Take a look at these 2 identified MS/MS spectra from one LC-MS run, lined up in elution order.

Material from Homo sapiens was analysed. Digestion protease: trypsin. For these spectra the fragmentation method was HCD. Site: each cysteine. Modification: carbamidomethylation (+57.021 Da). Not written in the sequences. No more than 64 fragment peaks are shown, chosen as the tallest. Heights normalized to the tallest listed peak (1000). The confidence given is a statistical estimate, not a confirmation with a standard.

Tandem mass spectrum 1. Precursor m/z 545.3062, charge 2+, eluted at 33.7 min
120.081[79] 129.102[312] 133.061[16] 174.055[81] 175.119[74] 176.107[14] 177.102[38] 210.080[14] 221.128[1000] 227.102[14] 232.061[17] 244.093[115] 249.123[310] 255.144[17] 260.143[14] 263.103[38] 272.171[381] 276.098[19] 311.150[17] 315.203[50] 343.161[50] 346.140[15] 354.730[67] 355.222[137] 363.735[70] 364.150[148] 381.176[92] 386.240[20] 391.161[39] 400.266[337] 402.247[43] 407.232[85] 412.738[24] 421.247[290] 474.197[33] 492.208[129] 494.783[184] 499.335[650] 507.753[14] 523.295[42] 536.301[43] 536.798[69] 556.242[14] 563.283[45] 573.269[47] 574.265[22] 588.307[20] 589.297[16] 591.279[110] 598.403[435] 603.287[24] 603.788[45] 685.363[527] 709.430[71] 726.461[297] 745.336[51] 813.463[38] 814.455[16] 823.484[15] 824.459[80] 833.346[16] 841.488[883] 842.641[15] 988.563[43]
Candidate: TFN[Deamidated]QVVKPR (prob. 99%)
Matched intensity: 78%
Fragment annotation:
m/z 120.08: imm(F)
m/z 175.12: y1
m/z 221.13: a2
m/z 244.09: N[Deamidated]Q internal
m/z 249.12: b2
m/z 255.14: y2-NH3
m/z 263.10: FN[Deamidated] internal
m/z 272.17: y2
m/z 343.16: N[Deamidated]QV internal
m/z 346.14: b3-H2O
m/z 355.22: y6-NH3++
m/z 363.74: y6++
m/z 364.15: b3
m/z 391.16: FN[Deamidated]Q internal
m/z 400.27: y3
m/z 412.74: y7-NH3++
m/z 421.25: y7++
m/z 474.20: b4-H2O
m/z 492.21: b4
m/z 494.78: y8++
m/z 499.34: y4
m/z 536.30: p-H2O++
m/z 536.80: p-NH3++
m/z 563.28: a5
m/z 573.27: b5-H2O
m/z 591.28: b5
m/z 598.40: y5
m/z 709.43: y6-NH3
m/z 726.46: y6
m/z 824.46: y7-NH3
m/z 841.49: y7
m/z 988.56: y8

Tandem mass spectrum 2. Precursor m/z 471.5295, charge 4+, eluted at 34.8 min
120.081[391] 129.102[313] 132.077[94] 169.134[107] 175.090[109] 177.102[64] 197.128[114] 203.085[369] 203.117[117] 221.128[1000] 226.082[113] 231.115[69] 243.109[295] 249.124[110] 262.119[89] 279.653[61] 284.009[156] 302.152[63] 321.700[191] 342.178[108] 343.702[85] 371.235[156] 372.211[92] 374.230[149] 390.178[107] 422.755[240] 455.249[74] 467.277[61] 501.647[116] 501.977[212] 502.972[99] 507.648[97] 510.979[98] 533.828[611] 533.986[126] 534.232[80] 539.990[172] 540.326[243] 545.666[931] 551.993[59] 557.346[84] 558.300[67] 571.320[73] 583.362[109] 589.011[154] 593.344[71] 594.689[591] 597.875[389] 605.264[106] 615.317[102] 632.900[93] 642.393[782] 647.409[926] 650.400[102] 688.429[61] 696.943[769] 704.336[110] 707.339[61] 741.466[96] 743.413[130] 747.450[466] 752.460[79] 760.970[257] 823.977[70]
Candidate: TFNQVVKPRVNSLRPK (prob. 90%)
Matched intensity: 55%
Fragment annotation:
m/z 120.08: imm(F)
m/z 129.10: y1-H2O
m/z 221.13: a2
m/z 231.12: b2-H2O
m/z 243.11: NQ internal
m/z 249.12: b2
m/z 262.12: FN internal
m/z 342.18: NQV internal
m/z 390.18: FNQ internal
m/z 467.28: p-NH3++++
m/z 507.65: y13+++
m/z 533.83: y9++
m/z 545.67: y14+++
m/z 583.36: y5-NH3
m/z 594.69: y15+++
m/z 597.88: y10++
m/z 647.41: y11++
m/z 688.43: y12-NH3++
m/z 696.94: y12++
m/z 752.46: y13-NH3++
m/z 760.97: y13++